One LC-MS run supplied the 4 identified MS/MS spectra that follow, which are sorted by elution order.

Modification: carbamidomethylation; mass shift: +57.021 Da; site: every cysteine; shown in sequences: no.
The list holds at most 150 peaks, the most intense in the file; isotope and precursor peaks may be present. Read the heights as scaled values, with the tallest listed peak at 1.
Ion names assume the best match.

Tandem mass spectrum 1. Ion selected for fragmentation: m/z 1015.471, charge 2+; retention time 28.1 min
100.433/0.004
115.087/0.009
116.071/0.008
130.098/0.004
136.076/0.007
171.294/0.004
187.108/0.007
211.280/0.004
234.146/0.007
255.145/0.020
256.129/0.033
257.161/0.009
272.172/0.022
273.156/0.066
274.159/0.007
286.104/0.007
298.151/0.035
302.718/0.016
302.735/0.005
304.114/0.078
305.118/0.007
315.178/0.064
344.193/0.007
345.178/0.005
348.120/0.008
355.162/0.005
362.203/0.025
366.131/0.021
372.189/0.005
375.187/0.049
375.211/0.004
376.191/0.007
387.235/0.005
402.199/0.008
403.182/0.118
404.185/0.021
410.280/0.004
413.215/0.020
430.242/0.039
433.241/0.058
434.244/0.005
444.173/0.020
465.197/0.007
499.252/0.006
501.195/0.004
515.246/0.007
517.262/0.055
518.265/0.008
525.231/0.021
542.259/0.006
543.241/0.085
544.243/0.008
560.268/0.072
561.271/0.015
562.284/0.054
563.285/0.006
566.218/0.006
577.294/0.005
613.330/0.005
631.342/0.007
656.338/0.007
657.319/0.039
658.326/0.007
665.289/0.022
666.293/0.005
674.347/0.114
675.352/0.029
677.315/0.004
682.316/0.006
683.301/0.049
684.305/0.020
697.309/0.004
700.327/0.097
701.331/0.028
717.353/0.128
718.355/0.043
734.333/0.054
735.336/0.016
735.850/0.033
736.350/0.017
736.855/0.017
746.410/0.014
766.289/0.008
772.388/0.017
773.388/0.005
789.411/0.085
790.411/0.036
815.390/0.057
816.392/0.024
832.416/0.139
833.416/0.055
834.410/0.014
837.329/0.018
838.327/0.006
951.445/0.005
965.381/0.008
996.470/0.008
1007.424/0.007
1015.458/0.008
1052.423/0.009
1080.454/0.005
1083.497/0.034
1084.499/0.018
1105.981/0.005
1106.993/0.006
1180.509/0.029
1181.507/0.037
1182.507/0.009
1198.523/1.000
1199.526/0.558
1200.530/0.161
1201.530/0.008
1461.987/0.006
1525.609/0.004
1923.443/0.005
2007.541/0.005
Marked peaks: 136.08 -> Y immonium, 234.15 -> y2, 257.16 -> int. QK, 344.19 -> y3-H2O, 345.18 -> y3-NH3, 348.12 -> int. DSY-H2O, 362.20 -> y3, 366.13 -> int. DSY, 372.19 -> int. QKD, 433.24 -> y4, 434.24 -> y4+i, 444.17 -> int. DEAQ, 465.20 -> int. DSYV, 562.28 -> y5, 563.29 -> y5+i, 677.32 -> y6, 734.33 -> y7, 735.34 -> y7+i, 815.39 -> y8-H2O, 816.39 -> y8-H2O+i, 996.47 -> y9, 1083.50 -> y10, 1084.50 -> y10+i, 1180.51 -> y11-H2O, 1181.51 -> y11-NH3, 1182.51 -> y11-NH3+i, 1198.52 -> y11, 1199.53 -> y11+i, 1200.53 -> y11+2i, 1201.53 -> y11+3i
Peptide: VMVGMGQKDSYVGDEAQSK as its M+1 isotope (high, 85%); else another sequence or form (very low, 15%)

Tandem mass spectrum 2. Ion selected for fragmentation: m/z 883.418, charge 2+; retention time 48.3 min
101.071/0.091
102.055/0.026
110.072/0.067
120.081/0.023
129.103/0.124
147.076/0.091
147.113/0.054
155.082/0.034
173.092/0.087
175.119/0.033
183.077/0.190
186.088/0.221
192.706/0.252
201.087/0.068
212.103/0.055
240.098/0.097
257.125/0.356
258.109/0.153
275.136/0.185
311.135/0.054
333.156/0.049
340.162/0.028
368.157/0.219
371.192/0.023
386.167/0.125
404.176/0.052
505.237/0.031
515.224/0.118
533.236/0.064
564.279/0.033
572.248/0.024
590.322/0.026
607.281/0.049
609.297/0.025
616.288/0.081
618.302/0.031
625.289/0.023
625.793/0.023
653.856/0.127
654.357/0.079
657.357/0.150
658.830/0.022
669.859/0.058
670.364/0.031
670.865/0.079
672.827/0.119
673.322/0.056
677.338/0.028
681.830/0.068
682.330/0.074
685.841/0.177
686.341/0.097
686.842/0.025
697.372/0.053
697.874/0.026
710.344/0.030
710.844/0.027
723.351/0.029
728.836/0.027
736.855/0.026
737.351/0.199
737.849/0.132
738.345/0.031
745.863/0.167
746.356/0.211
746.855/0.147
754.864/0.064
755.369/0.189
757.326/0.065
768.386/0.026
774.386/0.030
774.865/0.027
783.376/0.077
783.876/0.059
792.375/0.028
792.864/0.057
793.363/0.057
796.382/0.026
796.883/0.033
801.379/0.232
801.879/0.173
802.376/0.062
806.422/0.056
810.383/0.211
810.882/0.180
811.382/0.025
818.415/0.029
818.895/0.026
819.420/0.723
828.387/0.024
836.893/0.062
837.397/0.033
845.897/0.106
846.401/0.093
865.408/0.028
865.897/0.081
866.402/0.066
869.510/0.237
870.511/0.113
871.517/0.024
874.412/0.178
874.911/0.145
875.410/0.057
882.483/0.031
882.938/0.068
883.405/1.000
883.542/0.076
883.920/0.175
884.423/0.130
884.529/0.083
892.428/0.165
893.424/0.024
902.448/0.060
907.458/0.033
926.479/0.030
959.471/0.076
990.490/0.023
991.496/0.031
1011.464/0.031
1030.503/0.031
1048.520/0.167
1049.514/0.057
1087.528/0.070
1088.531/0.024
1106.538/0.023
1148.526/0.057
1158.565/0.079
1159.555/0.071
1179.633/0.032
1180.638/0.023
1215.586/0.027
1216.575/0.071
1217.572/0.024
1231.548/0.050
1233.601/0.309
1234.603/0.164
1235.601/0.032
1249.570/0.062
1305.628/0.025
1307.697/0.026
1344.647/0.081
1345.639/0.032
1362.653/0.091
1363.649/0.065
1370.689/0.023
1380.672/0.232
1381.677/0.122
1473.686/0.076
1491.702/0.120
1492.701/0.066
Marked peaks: 101.07 -> Q immonium, 102.06 -> a1, 110.07 -> H immonium, 120.08 -> F immonium, 147.08 -> y2, 173.09 -> a2, 183.08 -> b2-H2O, 186.09 -> int. GQ, 201.09 -> b2, 240.10 -> b3-H2O, 257.13 -> y3-H2O, 258.11 -> b3, 275.14 -> y3, 333.16 -> int. GQF, 368.16 -> b4-H2O, 371.19 -> int. LEQ, 386.17 -> b4, 404.18 -> y4, 505.24 -> a5, 515.22 -> b5-H2O, 533.24 -> b5, 572.25 -> b6-H2O, 616.29 -> b12-H2O^2, 618.30 -> y6, 625.29 -> b12^2, 625.79 -> b12^2+i, 672.83 -> b13-H2O^2, 673.32 -> b13-H2O^2+i, 681.83 -> b13^2, 682.33 -> y13-NH3^2, 737.35 -> y7-H2O, 745.86 -> y14-H2O^2, 746.36 -> b14^2, 746.86 -> b14^2+i, 754.86 -> y14^2, 755.37 -> y7, 757.33 -> b8-H2O, 774.87 -> y15-NH3^2, 783.38 -> y15^2, 783.88 -> y15^2+i, 801.38 -> b15-H2O^2, 801.88 -> b15-H2O^2+i, 802.38 -> b15-H2O^2+2i, 810.38 -> b15^2, 810.88 -> b15^2+i, 811.38 -> b15^2+2i, 818.90 -> y16^2, 836.89 -> b16-H2O^2, 837.40 -> b16-H2O^2+i, 845.90 -> b16^2, 846.40 -> b16^2+i, 874.41 -> b9, 875.41 -> b9+i, 892.43 -> y8, 893.42 -> y8+i, 991.50 -> y9, 1011.46 -> b10, 1030.50 -> y10-H2O, 1048.52 -> y10, 1148.53 -> b11, 1158.57 -> y11-H2O, 1215.59 -> y12-H2O, 1216.58 -> y12-NH3, 1217.57 -> y12-NH3+i, 1231.55 -> b12-H2O, 1233.60 -> y12, 1234.60 -> y12+i, 1235.60 -> y12+2i, 1249.57 -> b12, 1344.65 -> b13-H2O, 1362.65 -> b13, 1363.65 -> b13+i, 1380.67 -> y13, 1381.68 -> y13+i, 1473.69 -> b14-H2O, 1491.70 -> b14, 1492.70 -> b14+i
Peptide: EAGQFGQGVHHTLEQAG (very high, 99%)

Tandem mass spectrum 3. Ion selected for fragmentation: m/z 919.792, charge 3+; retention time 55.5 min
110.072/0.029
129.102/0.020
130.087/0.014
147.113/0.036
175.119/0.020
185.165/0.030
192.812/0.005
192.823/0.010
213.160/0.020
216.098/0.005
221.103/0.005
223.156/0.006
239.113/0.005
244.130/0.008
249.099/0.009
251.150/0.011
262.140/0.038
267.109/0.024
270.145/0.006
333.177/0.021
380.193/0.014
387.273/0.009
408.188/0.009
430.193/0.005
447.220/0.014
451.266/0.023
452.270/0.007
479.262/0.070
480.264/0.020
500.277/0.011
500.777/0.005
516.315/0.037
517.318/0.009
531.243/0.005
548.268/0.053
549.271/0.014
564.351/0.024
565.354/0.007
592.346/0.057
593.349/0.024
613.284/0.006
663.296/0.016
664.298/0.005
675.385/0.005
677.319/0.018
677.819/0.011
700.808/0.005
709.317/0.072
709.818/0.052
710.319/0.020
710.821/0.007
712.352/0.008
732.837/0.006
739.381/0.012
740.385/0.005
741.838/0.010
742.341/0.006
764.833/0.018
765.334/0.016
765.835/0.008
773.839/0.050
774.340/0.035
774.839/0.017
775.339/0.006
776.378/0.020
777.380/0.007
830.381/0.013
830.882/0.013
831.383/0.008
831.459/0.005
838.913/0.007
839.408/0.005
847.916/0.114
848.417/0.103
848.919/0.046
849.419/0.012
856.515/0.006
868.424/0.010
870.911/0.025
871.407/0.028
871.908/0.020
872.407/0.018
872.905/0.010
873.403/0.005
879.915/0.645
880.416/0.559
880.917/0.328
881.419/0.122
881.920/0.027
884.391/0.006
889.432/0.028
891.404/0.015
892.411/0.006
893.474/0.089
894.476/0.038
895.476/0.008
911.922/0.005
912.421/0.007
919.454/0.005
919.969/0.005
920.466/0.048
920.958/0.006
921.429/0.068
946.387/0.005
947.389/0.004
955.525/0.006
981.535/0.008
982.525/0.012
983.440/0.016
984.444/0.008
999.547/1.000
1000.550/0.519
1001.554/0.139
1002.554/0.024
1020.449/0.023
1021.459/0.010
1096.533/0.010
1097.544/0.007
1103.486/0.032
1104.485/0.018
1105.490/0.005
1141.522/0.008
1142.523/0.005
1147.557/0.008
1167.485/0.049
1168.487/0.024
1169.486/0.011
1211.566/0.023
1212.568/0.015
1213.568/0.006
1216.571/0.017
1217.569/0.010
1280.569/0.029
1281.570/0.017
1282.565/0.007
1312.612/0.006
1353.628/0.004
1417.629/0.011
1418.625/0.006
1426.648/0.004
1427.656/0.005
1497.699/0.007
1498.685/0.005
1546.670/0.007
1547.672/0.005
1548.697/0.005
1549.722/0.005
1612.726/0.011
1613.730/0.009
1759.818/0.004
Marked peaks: 110.07 -> H immonium, 129.10 -> b2^2, 130.09 -> y1-NH3, 147.11 -> y1, 185.17 -> int. VI-CO, 213.16 -> int. VI, 216.10 -> int. TN, 223.16 -> int. HI-CO, 239.11 -> int. EH-CO, 244.13 -> y2-H2O, 249.10 -> int. EH-H2O, 251.15 -> int. HI, 262.14 -> y2, 267.11 -> int. EH, 333.18 -> y3, 380.19 -> int. IEH, 430.19 -> y4-NH3, 447.22 -> y4, 479.26 -> int. VIEH, 480.26 -> int. VIEH+i, 531.24 -> y5-NH3, 548.27 -> y5, 549.27 -> y5+i, 663.30 -> y6, 664.30 -> y6+i, 677.32 -> y12-CH4SO^2, 677.82 -> y12-CH4SO^2+i, 700.81 -> y12-NH3^2, 709.32 -> y12^2, 709.82 -> y12^2+i, 710.32 -> y12^2+2i, 710.82 -> y12^2+3i, 741.84 -> y13-CH4SO^2, 742.34 -> y13-CH4SO^2+i, 764.83 -> y13-H2O^2, 765.33 -> y13-H2O^2+i, 765.84 -> y13-H2O^2+2i, 773.84 -> y13^2, 774.34 -> y13^2+i, 774.84 -> y13^2+2i, 775.34 -> y13^2+3i, 776.38 -> y7, 777.38 -> y7+i, 830.38 -> y14^2, 830.88 -> y14^2+i, 831.38 -> y14^2+2i, 847.92 -> y15-CH4SO^2, 848.42 -> y15-CH4SO^2+i, 848.92 -> y15-CH4SO^2+2i, 849.42 -> y15-CH4SO^2+3i, 870.91 -> y15-H2O^2, 871.41 -> y15-H2O^2+i, 871.91 -> y15-H2O^2+2i, 872.41 -> y15-H2O^2+3i, 879.92 -> y15^2, 880.42 -> y15^2+i, 880.92 -> y15^2+2i, 881.42 -> y15^2+3i, 891.40 -> y8, 892.41 -> y8+i, 982.53 -> b8-NH3, 1020.45 -> y9, 1021.46 -> y9+i, 1103.49 -> y10-CH4SO, 1104.49 -> y10-CH4SO+i, 1105.49 -> y10-CH4SO+2i, 1167.49 -> y10, 1168.49 -> y10+i, 1169.49 -> y10+2i, 1216.57 -> y11-CH4SO, 1217.57 -> y11-CH4SO+i, 1280.57 -> y11, 1281.57 -> y11+i, 1282.57 -> y11+2i, 1353.63 -> y12-CH4SO, 1417.63 -> y12, 1418.63 -> y12+i, 1546.67 -> y13, 1547.67 -> y13+i
Peptide: KKENKNEKVIEHIM(+15.99)EDLDTNADK (high, 90%)

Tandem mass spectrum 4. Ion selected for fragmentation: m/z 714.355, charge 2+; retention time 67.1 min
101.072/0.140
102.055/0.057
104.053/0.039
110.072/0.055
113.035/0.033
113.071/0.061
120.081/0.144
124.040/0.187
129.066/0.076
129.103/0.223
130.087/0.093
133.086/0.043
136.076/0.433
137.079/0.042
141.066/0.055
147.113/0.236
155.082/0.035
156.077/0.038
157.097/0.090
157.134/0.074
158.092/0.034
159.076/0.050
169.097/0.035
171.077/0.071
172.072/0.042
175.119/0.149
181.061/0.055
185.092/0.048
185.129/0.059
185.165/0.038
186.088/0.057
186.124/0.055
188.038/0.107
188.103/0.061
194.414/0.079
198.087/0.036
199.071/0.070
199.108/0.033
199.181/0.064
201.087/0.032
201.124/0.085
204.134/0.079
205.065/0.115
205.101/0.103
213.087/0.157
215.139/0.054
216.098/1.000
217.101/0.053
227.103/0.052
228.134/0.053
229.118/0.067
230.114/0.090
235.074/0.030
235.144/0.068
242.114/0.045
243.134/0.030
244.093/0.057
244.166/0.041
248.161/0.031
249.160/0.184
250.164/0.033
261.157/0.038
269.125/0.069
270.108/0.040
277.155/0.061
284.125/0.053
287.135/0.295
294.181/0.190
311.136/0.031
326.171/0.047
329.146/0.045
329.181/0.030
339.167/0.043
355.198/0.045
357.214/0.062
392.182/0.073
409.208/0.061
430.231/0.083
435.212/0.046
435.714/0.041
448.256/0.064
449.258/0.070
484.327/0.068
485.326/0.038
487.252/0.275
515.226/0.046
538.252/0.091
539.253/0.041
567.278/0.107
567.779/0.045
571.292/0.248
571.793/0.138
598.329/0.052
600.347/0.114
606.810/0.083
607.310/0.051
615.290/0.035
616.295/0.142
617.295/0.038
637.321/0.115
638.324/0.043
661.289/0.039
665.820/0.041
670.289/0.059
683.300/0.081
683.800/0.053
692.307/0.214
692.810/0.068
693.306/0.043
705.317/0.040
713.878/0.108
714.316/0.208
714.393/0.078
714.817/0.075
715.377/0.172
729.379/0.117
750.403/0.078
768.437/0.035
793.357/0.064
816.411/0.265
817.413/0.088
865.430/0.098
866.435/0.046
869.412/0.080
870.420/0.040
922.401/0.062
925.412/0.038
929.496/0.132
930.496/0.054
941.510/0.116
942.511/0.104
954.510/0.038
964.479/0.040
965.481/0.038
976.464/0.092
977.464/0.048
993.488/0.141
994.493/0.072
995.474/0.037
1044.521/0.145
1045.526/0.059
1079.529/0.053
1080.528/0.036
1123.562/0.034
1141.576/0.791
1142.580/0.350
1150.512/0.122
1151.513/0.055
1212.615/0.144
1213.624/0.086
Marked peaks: 102.06 -> E immonium, 129.10 -> y1-H2O, 130.09 -> y1-NH3, 147.11 -> y1, 186.12 -> y2-H2O, 188.10 -> a2, 198.09 -> b2-H2O, 199.07 -> b2-NH3, 204.13 -> y2, 216.10 -> b2, 217.10 -> b2+i, 269.13 -> b3-H2O, 270.11 -> b3-NH3, 284.13 -> int. APD, 287.14 -> b3, 326.17 -> int. PDL, 430.23 -> y4, 487.25 -> y5, 571.29 -> y11^2, 571.79 -> y11^2+i, 606.81 -> y12^2, 607.31 -> y12^2+i, 616.30 -> y6, 617.30 -> y6+i, 729.38 -> y7, 816.41 -> y8, 817.41 -> y8+i, 929.50 -> y9, 930.50 -> y9+i, 1044.52 -> y10, 1045.53 -> y10+i, 1123.56 -> y11-H2O, 1141.58 -> y11, 1142.58 -> y11+i, 1212.62 -> y12, 1213.62 -> y12+i
Peptide: TNAPDLSLEGPEGK (very high, 99%)

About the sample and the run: The sample was obtained from Homo sapiens. Conditions of this sample: material: saliva; clinical group: healthy; fraction: 1. Fragmentation: HCD.